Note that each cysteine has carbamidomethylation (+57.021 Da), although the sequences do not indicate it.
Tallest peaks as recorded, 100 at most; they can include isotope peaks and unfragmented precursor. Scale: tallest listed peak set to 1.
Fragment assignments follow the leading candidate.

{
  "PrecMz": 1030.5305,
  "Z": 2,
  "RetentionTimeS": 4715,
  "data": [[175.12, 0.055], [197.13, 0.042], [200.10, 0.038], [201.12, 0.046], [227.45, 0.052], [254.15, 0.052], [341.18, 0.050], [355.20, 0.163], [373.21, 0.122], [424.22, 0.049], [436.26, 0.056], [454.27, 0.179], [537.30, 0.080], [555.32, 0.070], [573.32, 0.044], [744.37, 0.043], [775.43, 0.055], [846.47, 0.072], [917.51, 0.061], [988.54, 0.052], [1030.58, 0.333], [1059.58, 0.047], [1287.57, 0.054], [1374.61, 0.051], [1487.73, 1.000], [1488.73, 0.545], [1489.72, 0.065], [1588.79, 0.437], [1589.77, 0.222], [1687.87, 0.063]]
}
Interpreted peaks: 175.12 (y1 +R), 775.43 (y7), 846.47 (y8 +A), 917.51 (y9 +A), 988.54 (y10 +A), 1059.58 (y11 +A), 1487.73 (y15), 744.37 (y15 2+), 1588.79 (y16 +T), 1687.87 (y17 +V), 373.21 (b4), 573.32 (b6 +VT), 254.15 (b3-H2O), 355.20 (b4-H2O), 454.27 (b5-H2O), 555.32 (b6-H2O), 201.12 (internal TV), 1488.73 (y15 M+1)
Hits:
1. GTLTVTPSDEAAAAASEVTLR, probability 90%
Modified residues: none | Chemical formula: C86H146N24O34 | Theoretical neutral mass: 2059.0433 Da | Error: +1.5 ppm | Bonds covered: 9 of 20 | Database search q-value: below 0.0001 | From protein: Iron uptake system protein EfeO (Pden_1734, A1B2T7) | Organism: Paracoccus denitrificans | Measured neutral mass: 2059.046 Da

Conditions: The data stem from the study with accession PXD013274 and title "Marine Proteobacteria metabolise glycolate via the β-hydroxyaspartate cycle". Biological source: Paracoccus denitrificans PD1222. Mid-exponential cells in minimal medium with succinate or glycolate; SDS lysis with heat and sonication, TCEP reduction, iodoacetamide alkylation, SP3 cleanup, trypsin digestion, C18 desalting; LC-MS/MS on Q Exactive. Sample conditions: strain: PD1222; material: cells; time: mid-exponential phase; extract: SDS lysate, tryptic peptides (SP3). Proteins were proteolysed with trypsin. Spectra were acquired on Q Exactive.